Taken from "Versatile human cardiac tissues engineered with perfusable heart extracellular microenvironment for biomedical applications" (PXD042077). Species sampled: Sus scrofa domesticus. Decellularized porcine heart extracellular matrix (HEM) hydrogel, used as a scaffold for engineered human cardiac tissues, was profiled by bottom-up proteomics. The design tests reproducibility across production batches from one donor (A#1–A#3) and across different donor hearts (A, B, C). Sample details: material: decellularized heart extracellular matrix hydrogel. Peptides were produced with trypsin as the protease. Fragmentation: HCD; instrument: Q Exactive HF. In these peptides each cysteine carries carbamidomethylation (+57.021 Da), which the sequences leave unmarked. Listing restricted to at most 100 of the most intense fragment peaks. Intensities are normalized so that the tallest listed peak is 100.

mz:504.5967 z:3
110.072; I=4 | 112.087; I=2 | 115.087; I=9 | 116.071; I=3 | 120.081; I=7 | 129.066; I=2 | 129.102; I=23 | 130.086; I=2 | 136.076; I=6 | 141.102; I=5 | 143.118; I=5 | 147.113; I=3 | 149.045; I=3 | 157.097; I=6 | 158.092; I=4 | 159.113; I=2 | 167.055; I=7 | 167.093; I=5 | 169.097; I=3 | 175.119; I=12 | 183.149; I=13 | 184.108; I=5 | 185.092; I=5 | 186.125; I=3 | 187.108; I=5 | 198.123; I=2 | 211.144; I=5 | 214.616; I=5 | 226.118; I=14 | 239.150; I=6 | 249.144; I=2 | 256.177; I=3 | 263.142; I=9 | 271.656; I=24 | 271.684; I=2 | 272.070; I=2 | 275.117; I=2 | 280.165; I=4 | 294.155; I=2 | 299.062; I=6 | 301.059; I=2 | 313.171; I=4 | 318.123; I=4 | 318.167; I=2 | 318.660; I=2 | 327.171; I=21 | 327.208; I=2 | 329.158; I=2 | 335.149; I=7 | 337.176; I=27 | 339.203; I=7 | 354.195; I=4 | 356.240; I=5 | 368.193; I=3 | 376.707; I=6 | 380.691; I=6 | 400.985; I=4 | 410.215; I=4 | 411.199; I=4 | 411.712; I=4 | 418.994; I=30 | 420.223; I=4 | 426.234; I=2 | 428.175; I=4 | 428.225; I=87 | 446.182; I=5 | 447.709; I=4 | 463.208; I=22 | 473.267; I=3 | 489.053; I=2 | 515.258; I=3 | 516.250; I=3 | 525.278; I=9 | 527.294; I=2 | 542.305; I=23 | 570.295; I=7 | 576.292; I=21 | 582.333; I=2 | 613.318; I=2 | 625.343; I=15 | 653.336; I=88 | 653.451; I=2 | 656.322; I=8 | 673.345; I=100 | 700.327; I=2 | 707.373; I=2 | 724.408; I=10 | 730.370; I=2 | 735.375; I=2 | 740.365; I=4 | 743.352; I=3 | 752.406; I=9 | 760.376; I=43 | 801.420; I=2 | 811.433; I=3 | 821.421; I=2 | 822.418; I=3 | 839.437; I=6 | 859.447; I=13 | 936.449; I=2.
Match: VRGDPQVSPLQCR 0.99
Modifications: only the fixed ones; Elemental formula: C62H106N22O20S; Monoisotopic mass: 1510.7674 Da; Precursor error: +0.5 ppm; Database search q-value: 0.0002
Matched peaks:
| m/z | ion |
|---|---|
| 175.119 | y_1 |
| 335.149 | y_2 |
| 463.208 | y_3 |
| 576.292 | y_4 |
| 673.345 | y_5 |
| 337.176 | y_5++ |
| 760.376 | y_6 |
| 380.691 | y_6++ |
| 859.447 | y_7 |
| 256.177 | b_2 |
| 428.225 | b_4 |
| 214.616 | b_4++ |
| 525.278 | b_5 |
| 263.142 | b_5++ |
| 653.336 | b_6 |
| 327.171 | b_6++ |
| 752.406 | b_7 |
| 376.707 | b_7++ |
| 839.437 | b_8 |
| 420.223 | b_8++ |
| 158.092 | y_1-NH3 |
| 318.123 | y_2-NH3 |
| 446.182 | y_3-NH3 |
| 656.322 | y_5-NH3 |
| 743.352 | y_6-NH3 |
| 239.150 | b_2-NH3 |
| 120.081 | b_2-NH3++ |
| 410.215 | b_4-H2O |
| 411.199 | b_4-NH3 |
| 318.167 | b_6-H2O++ |
| 318.660 | b_6-NH3++ |
| 735.375 | b_7-NH3 |
| 368.193 | b_7-NH3++ |
| 821.421 | b_8-H2O |
| 822.418 | b_8-NH3 |
| 411.712 | b_8-NH3++ |
| 625.343 | a_6 |
| 724.408 | a_7 |
| 157.097 | int(SP-CO) |
| 159.113 | int(VS-CO) |
| 169.097 | int(VS-H2O) |
| 183.149 | int(PL-CO) |
| 185.092 | int(SP) |
| 187.108 | int(VS) |
| 198.123 | int(PQ-CO) |
| 211.144 | int(PL) |
| 226.118 | int(PQ) |
| 329.158 | int(RGD) |
| 339.203 | int(PLQ) |
| 426.234 | int(SPLQ) |
| 112.087 | immonium R-NH3 |